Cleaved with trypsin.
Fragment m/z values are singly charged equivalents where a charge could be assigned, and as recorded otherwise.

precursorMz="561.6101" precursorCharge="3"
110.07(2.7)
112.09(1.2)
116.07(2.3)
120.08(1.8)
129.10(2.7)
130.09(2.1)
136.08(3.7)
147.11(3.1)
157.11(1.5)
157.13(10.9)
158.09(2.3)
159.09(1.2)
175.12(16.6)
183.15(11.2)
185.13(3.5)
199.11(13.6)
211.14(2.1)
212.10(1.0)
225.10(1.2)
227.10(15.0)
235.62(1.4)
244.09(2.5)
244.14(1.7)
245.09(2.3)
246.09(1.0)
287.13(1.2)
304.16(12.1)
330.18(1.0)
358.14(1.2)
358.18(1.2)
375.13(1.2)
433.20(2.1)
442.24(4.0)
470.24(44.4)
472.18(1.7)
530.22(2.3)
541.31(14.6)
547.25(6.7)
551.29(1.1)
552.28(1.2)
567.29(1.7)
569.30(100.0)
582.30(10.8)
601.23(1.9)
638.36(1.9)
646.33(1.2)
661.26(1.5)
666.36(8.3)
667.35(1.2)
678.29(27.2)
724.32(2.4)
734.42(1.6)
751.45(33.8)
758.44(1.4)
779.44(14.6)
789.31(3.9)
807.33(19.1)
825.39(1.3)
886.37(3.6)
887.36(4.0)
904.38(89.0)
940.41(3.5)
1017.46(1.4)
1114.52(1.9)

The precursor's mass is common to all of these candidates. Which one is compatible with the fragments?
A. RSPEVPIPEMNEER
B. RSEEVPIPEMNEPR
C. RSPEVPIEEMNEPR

Which one? A, RSPEVPIPEMNEER. For the b and y ions, the match counts are 15 for A, 2 for B and 10 for C.

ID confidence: 99%
Peak annotations:
| m/z | ion |
|---|---|
| 569.30 | b(5) |
| 904.38 | y(7) |
| 470.24 | b(4) |
| 751.45 | a(7) |
| 678.29 | y(5) |
| 807.33 | y(6) |
| 175.12 | y(1) |
| 227.10 | internal-PE |
| 541.31 | a(5) |
| 779.44 | b(7) |
| 199.11 | internal-PE-CO |
| 304.16 | y(2) |
| 183.15 | internal-PI-CO |
| 666.36 | b(6) |
| 547.25 | y(4) |
| 442.24 | a(4) |
| 887.36 | y(7)-NH3 |
| 789.31 | y(6)-H2O |
| 886.37 | y(7)-H2O |
| 244.09 | internal-NE |
| 158.09 | y(1)-NH3 |
| 530.22 | y(4)-NH3 |
| 211.14 | internal-PI |
| 433.20 | y(3) |
| 601.23 | internal-PEMNE |
| 638.36 | a(6) |
| 1114.52 | y(9) |
| 244.14 | b(2) |
| 472.18 | internal-PEMN |
| 157.11 | y(1)-H2O |
| 661.26 | y(5)-NH3 |
| 235.62 | b(4)++ |
| 1017.46 | y(8) |
| 358.14 | internal-PEM |
| 112.09 | immonium R-NH3 |
| 552.28 | b(5)-NH3 |
| 287.13 | y(2)-NH3 |
| 551.29 | b(5)-H2O |
| 246.09 | internal-MN |